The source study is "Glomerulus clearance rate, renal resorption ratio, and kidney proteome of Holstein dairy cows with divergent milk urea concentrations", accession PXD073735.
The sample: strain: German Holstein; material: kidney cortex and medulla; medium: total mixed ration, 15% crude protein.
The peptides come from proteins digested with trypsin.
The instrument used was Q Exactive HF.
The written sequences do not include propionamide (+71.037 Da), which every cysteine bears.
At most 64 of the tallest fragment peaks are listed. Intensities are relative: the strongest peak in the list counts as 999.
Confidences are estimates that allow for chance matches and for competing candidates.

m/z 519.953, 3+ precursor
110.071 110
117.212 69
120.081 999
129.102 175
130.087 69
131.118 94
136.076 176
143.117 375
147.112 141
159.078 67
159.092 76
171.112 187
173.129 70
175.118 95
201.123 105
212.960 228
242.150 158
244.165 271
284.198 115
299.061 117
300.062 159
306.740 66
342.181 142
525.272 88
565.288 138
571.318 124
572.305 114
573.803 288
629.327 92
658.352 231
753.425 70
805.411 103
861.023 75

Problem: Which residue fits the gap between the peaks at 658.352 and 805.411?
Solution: Delta = 147.059; match: phenylalanine (F) (residue mass 147.068).

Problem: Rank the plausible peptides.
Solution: GILQPPFFSAQQPK, very strong, 99%

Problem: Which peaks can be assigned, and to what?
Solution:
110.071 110 unknown
117.212 69 unknown
120.081 999 Imm-F
129.102 175 y1-H2O
130.087 69 y1-NH3
131.118 94 unknown
136.076 176 unknown
143.117 375 a2
147.112 141 y1
159.078 67 SA internal
159.092 76 unknown
171.112 187 b2
173.129 70 unknown
175.118 95 unknown
201.123 105 unknown
212.960 228 unknown
242.150 158 LQ internal
244.165 271 y2
284.198 115 b3
299.061 117 unknown
300.062 159 unknown
306.740 66 unknown
342.181 142 PPF internal
525.272 88 y9 2+
565.288 138 y10-NH3 2+
571.318 124 y5
572.305 114 unknown
573.803 288 y10 2+
629.327 92 unknown
658.352 231 y6
753.425 70 b7
805.411 103 y7
861.023 75 unknown

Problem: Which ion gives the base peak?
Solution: The identity of the m/z 120.081 peak is Imm-F: the immonium ion of phenylalanine.

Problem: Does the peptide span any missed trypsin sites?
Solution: None.

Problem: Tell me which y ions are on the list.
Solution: y1, y2, y5, y6, y7, y9 and y10.

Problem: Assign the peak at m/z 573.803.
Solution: Peak m/z 573.803 -> y10 2+: the last 10 residues (PPFFSAQQPK), charge 2+.